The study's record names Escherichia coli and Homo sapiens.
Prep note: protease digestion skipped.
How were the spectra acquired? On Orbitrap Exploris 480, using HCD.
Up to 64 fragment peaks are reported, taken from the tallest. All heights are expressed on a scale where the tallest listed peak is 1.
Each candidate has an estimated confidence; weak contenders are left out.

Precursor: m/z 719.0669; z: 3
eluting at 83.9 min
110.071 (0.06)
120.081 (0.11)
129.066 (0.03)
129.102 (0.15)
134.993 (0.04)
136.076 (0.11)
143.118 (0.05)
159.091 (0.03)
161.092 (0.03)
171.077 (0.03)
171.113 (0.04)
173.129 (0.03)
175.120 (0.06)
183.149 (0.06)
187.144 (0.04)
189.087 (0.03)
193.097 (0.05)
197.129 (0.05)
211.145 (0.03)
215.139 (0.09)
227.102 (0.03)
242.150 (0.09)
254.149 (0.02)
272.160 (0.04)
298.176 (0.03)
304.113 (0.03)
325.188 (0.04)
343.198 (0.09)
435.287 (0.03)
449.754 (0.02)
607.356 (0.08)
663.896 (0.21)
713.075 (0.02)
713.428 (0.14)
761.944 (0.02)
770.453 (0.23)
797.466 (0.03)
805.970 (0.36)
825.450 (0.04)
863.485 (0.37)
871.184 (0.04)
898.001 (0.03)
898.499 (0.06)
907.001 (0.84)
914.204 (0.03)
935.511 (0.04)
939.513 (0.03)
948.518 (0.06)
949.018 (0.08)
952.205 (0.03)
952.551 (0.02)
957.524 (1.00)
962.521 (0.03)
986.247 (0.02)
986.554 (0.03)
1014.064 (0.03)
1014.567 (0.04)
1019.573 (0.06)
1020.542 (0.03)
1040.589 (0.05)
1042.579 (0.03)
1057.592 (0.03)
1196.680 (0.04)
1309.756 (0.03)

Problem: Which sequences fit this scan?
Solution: AGITSDANVLTNELRLIAQR, 99%

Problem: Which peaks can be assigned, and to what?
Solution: 129.066 is b2, 143.118 is GI-CO internal, 161.092 is TS-CO internal, 171.077 is TS-H2O internal, 171.113 is GI internal, 175.120 is y1, 187.144 is IT-CO internal, 189.087 is TS internal, 197.129 is IT-H2O internal, 215.139 is IT internal, 242.150 is b3, 254.149 is GIT-H2O internal, 272.160 is GIT internal, 304.113 is TSD internal, 325.188 is b4-H2O, 343.198 is b4, 435.287 is y7(2+), 607.356 is y10(2+), 663.896 is y11(2+), 713.428 is y12(2+), 761.944 is y13-NH3(2+), 770.453 is y13(2+), 805.970 is y14(2+), 863.485 is y15(2+), 898.001 is y16-H2O(2+), 898.499 is y16-H2O(2+) M+1, 907.001 is y16(2+), 948.518 is y17-H2O(2+), 949.018 is y17-NH3(2+), 957.524 is y17(2+), 1014.064 is y18(2+), 1014.567 is y18(2+) M+1, 1042.579 is y19(2+), 1196.680 is y10-NH3, 1309.756 is y11-NH3